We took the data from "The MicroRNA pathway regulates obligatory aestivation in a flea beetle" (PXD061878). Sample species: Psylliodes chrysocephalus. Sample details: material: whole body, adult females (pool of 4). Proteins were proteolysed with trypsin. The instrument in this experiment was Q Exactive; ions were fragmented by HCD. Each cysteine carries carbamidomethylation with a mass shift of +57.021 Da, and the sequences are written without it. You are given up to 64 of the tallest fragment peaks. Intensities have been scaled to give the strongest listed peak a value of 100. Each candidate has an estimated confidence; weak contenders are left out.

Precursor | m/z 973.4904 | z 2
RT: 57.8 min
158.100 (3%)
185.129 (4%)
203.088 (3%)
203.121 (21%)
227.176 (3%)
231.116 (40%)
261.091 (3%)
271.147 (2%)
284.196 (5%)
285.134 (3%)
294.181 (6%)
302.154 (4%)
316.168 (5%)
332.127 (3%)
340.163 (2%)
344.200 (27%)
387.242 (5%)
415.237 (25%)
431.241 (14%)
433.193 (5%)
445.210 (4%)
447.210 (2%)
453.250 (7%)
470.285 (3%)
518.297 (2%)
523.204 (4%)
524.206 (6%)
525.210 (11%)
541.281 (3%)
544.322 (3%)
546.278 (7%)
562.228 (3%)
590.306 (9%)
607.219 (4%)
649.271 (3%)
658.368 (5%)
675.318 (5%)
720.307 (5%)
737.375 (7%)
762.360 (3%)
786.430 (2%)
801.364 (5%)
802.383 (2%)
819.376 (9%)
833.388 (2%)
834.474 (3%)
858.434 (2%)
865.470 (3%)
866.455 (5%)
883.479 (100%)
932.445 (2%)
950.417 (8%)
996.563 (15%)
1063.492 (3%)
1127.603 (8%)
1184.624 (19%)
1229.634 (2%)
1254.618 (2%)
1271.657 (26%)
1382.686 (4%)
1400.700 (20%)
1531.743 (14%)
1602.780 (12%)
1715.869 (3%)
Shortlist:
- MVIAMESGMIPQNLHFK - very strong
Chemical formula: C86H140N22O23S3
Explained intensity: 84%
Protein match: Fatty acid synthase (PSYICH_LOCUS15116, A0A9P0DBQ1)
Annotation: {"185.129": "internal IA", "203.121": "a2", "231.116": "b2", "261.091": "internal ME", "284.196": "internal VIA", "285.134": "internal HF", "294.181": "y2", "302.154": "internal GMI", "316.168": "internal IAM", "332.127": "internal AME", "340.163": "internal PQN", "344.200": "b3", "387.242": "a4", "415.237": "b4", "431.241": "y3", "445.210": "internal IAME", "544.322": "y4", "546.278": "b5", "590.306": "internal PQNLH", "658.368": "y5", "675.318": "b6", "737.375": "internal PQNLHF", "762.360": "b7", "786.430": "y6", "801.364": "b8-H2O", "819.376": "b8", "858.434": "y15 2+", "866.455": "y7-NH3", "883.479": "y7", "950.417": "b9", "996.563": "y8", "1063.492": "b10", "1127.603": "y9", "1184.624": "y10", "1271.657": "y11", "1382.686": "y12-H2O", "1400.700": "y12", "1531.743": "y13", "1602.780": "y14", "1715.869": "y15"}